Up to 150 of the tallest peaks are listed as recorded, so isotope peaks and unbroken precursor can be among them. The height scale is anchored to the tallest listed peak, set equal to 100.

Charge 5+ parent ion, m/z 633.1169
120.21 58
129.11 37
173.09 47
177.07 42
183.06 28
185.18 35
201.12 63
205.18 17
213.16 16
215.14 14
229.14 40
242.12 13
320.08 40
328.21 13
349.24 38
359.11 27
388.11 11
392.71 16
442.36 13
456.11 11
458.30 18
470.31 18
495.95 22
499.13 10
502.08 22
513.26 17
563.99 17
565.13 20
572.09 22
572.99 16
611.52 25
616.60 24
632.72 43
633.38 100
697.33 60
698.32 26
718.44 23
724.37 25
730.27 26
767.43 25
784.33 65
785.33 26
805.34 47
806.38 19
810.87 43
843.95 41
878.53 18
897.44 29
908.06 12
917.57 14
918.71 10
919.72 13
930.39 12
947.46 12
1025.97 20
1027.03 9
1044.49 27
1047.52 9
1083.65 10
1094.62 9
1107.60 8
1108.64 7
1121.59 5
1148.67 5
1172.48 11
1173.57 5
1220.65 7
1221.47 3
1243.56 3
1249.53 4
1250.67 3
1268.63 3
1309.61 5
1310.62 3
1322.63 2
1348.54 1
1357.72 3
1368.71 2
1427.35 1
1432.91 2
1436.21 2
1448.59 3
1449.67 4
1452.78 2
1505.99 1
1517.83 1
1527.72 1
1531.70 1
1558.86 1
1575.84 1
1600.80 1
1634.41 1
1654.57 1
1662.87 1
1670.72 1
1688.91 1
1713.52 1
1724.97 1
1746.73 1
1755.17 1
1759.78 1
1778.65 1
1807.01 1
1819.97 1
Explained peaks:
513.26 → y4
697.33 → y6 +PS
349.24 → y6++
784.33 → y7 +S
392.71 → y7++
897.44 → y8 +L
1044.49 → y9 +F
1172.48 → y10 +Q
1309.61 → y11 +H
878.53 → y15++
947.46 → y16++ +H
1025.97 → y18++ +SA
1094.62 → y19++ +H
730.27 → y19+++
810.87 → y21+++ +EL
843.95 → y22+++ +V
1452.78 → y25++ +FDL
201.12 → b2 +EA
1368.71 → b25++
183.06 → b2-H2O
388.11 → b4-NH3
173.09 → a2
120.21 → imm. F
698.32 → y6 isotope
785.33 → y7 isotope
1173.57 → y10 isotope
1310.62 → y11 isotope
Assignment: EAGFDLVELHSAHGYLLHQFLSPSSNHR (confidence 99%)
Calculated monoisotopic mass: 3160.5479 Da; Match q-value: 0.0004; Residues whose order the peaks leave open: E1-A2, F4-L6, E8-L9, S11-A12, G14-L17, P23-S24, N26-R28

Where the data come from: The digesting enzyme was trypsin. Run on Orbitrap Fusion, fragmented with HCD. Fragment m/z values are accurate only to about 0.5.